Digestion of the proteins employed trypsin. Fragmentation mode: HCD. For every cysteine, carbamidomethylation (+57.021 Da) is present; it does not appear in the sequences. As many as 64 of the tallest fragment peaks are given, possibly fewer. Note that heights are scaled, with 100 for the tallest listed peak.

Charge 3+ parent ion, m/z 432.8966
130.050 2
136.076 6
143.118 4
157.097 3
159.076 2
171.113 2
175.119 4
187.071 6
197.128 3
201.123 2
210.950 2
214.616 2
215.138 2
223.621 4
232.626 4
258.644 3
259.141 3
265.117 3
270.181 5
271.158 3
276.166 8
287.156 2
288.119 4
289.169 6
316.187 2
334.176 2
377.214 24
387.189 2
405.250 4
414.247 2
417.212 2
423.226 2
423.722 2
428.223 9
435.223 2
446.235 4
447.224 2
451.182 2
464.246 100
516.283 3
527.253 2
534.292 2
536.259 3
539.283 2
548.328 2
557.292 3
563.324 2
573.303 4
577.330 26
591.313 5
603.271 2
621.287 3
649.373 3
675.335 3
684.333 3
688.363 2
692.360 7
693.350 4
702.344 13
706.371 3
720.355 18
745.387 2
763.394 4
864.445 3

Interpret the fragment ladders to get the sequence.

Since the precursor at m/z 432.8966 has charge 3+, its neutral mass is 1295.668 Da.

y series, C-terminal residue first, counted from water plus a proton (19.018):
y1 175.119: +156.101 = R
y2 276.166: +101.047 = T
y3 377.214: +101.048 = T
y4 464.246: +87.032 = S
y5 577.330: +113.084 = L/I
y6 706.371: +129.041 = E
y7 763.394: +57.023 = G
y8 864.445: +101.051 = T
Whole peptide (MH+) minus the last y ion: 432.23 = residues left unassigned

b ladder as read from the N-terminus, with a proton (1.007) as the base:
b? 157.097: +156.090 = a gap that may be R, or G + V (this step gives no order)
b? 270.181: +113.084 = L/I
b? 534.292: +264.111 = a gap that may be T + Y (this step gives no order)
b? 591.313: +57.021 = G
b? 720.355: +129.042 = E

Joining the ladders at b 270.181 and y 864.445: 163.06 = Y

These singly charged ions give only part of the sequence: (156.090 Da)LYTGELSTTR. Any L could be I.

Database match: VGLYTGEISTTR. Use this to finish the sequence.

156.090 Da is VG, whose residues add up to 156.090.
Whole peptide: calculated 1295.672 Da, measured 1295.668.

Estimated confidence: high, 99%
Labelled peaks: immonium Y 136.076 | int(GL-CO) 143.118 | b2+ 157.097 | int(TG) 159.076 | int(GL) 171.113 | y1+ 175.119 | int(GE) 187.071 | int(IS) 201.123 | y4-H2O++ 223.621 | y4++ 232.626 | y2-NH3+ 259.141 | int(YT) 265.117 | b3+ 270.181 | y2+ 276.166 | int(TGE) 288.119 | y5++ 289.169 | int(GLY) 334.176 | y3+ 377.214 | int(GEIS) 387.189 | y8-H2O++ 423.722 | int(GLYT) 435.223 | y4-H2O+ 446.235 | y4-NH3+ 447.224 | int(YTGE) 451.182 | y4+ 464.246 | b5-H2O+ 516.283 | b5+ 534.292 | b6-H2O+ 573.303 | y5+ 577.330 | b6+ 591.313 | y6-H2O+ 688.363 | a7+ 692.360 | b7-H2O+ 702.344 | y6+ 706.371 | b7+ 720.355 | y7-H2O+ 745.387 | y7+ 763.394 | y8+ 864.445